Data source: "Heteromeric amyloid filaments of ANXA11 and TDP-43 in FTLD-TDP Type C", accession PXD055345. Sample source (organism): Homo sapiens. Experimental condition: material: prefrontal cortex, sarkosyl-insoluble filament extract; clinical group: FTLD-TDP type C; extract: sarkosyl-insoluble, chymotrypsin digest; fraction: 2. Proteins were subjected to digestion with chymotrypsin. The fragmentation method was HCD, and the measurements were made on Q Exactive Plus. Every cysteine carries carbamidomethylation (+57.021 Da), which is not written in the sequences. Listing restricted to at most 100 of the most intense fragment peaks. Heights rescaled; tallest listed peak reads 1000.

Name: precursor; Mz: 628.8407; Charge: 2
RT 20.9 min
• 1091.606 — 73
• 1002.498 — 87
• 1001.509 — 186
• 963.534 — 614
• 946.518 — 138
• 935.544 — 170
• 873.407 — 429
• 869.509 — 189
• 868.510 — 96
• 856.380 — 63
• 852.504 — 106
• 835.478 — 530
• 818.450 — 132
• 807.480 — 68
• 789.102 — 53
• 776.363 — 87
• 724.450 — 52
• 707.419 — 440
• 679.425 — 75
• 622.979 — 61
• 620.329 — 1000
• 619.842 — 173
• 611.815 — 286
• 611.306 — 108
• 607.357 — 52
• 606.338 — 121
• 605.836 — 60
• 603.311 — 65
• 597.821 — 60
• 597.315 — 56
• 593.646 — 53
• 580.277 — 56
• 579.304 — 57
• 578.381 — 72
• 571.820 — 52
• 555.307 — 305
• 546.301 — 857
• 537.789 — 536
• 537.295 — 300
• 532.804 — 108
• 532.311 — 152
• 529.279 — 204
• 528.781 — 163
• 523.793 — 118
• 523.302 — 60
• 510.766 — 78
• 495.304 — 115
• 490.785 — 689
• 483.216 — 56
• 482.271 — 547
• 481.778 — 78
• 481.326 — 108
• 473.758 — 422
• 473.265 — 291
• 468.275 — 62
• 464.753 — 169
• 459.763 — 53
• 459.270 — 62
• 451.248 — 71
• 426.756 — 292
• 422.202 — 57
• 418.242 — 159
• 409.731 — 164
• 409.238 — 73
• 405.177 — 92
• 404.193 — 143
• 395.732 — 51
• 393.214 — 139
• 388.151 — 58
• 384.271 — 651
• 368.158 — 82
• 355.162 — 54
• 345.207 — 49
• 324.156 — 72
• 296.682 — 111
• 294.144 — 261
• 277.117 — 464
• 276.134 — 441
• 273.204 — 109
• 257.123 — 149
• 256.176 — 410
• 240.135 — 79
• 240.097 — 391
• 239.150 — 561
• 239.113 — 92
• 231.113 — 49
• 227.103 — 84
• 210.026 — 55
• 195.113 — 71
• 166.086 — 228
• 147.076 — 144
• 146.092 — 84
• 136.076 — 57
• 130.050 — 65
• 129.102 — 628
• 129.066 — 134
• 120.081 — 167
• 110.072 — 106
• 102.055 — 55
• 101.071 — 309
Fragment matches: 101.071 is imm Q, 102.055 is imm E, 120.081 is imm F, 166.086 is y1, 195.113 is int. PP, 227.103 is int. PE, 239.150 is b2-17, 256.176 is b2, 257.123 is int. QQ, 276.134 is y2-18, 277.117 is y2-17, 294.144 is y2, 324.156 is int. PPE, 345.207 is b6-18^2, 355.162 is int. PEQ, 384.271 is b3, 404.193 is y3-18, 405.177 is y3-17, 409.238 is b7-18^2, 409.731 is b7-17^2, 418.242 is b7^2, 422.202 is y3, 473.265 is b8-18^2, 473.758 is b8-17^2, 481.326 is b4, 482.271 is b8^2, 483.216 is int. PEQQ, 537.295 is b9-18^2, 537.789 is b9-17^2, 546.301 is b9^2, 578.381 is b5, 579.304 is y9^2, 619.842 is precursor-18^2, 620.329 is precursor-17^2, 679.425 is a6, 707.419 is b6, 776.363 is y6, 807.480 is a7, 818.450 is b7-17, 835.478 is b7, 856.380 is y7-17, 873.407 is y7, 935.544 is a8, 946.518 is b8-17, 963.534 is b8, 1001.509 is y8, 1091.606 is b9
Call: VRKPPEQQQF
Conf.: 0.99
Modified residues: none
Mass error: -0.4 ppm
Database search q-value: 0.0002
Source protein: Double-stranded RNA-specific editase B2 (ADARB2, Q9NS39)
Position in protein: 726-735
Residues whose order the peaks leave open: none